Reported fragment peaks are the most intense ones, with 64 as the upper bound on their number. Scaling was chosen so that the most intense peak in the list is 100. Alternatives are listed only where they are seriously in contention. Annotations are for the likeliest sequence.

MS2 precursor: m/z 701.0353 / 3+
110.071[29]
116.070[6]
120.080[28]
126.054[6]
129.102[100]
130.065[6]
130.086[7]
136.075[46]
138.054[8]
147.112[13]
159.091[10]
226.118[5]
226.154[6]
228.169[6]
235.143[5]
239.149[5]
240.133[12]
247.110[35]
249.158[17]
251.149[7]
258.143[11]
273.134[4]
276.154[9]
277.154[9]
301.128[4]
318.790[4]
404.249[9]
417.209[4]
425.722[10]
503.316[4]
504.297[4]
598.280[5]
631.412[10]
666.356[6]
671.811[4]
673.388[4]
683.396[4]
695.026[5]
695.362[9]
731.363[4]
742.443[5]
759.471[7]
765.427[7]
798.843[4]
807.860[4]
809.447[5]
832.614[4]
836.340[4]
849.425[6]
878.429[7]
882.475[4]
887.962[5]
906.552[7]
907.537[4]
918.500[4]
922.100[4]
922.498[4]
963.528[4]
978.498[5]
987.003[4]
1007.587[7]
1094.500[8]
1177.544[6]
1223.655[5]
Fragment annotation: {"y1": 147.11, "y2": 276.15, "y3": 404.25, "y4": 503.32, "y5": 631.41, "y6": 759.47, "y8": 1007.59, "y8^2+": 504.30, "y10": 1223.66, "y15^2+": 987.00, "b5": 731.36, "b6": 878.43, "b8": 1094.50, "b9^2+": 598.28, "b10^2+": 671.81, "b13^2+": 849.43, "y1-H2O": 129.10, "y1-NH3": 130.09, "y2-H2O": 258.14, "y6-NH3": 742.44, "b9-H2O": 1177.54, "p-H2O^3+": 695.03, "p-NH3^3+": 695.36, "F immonium": 120.08, "W immonium": 159.09}
Candidate: KMREWFSETFQKVKEK
Estimated confidence: very strong
Elemental formula: C96H149N25O26S
Theoretical neutral mass: 2100.0826 Da
Precursor error: +0.7 ppm
Intensity explained: 48%
Bonds covered: 11 of 15
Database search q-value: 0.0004
From protein: Apolipoprotein C-I (APOC1, P02654)
Location: 63-78
Organism: Homo sapiens
Neutral mass: 2100.084 Da
Residues the ladder does not order: M2-W5, S7-E8

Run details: Sample: Homo sapiens. Sample details: material: tumor tissue; clinical group: clear cell renal cell carcinoma; extract: HLA class II peptides (Tü39 and L243 immunoprecipitation). The peptides went into the measurement without being digested by a protease. Instrument: LTQ Orbitrap, HCD.